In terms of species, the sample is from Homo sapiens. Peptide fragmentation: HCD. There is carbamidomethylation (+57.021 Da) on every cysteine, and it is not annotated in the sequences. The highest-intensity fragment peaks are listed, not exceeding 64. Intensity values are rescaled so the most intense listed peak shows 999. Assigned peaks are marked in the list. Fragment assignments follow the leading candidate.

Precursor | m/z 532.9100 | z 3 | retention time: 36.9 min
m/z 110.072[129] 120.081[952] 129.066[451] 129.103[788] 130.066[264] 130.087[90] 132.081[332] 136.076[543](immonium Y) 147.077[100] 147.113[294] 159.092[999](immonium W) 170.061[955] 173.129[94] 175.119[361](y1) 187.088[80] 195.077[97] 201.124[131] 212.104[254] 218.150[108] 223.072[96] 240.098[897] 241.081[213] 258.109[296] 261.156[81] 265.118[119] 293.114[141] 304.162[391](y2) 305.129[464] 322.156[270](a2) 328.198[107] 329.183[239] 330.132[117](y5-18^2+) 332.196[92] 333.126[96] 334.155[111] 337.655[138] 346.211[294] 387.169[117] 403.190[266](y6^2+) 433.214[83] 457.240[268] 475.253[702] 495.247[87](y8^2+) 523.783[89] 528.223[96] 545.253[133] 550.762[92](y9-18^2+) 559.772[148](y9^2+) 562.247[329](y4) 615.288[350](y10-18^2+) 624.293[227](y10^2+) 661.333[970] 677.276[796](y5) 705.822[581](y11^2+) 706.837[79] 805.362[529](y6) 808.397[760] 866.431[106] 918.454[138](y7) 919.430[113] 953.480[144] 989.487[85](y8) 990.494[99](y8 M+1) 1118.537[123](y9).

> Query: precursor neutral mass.
(m/z − 1.00728) × 3 = 1595.708 Da.

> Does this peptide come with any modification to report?
Modifications to report: none.

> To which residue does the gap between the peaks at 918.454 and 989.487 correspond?
The observed gap, 71.033, agrees with the residue mass of alanine (A), 71.037.

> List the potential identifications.
WYEEALKDEEER
Certainty: confident

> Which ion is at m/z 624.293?
The peak at m/z 624.293 is assigned to y10^2+, which represents the last 10 residues (EEALKDEEER), charge 2+.

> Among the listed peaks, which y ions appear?
y1, y2, y4, y5, y6, y7, y8, y9, y10 and y11.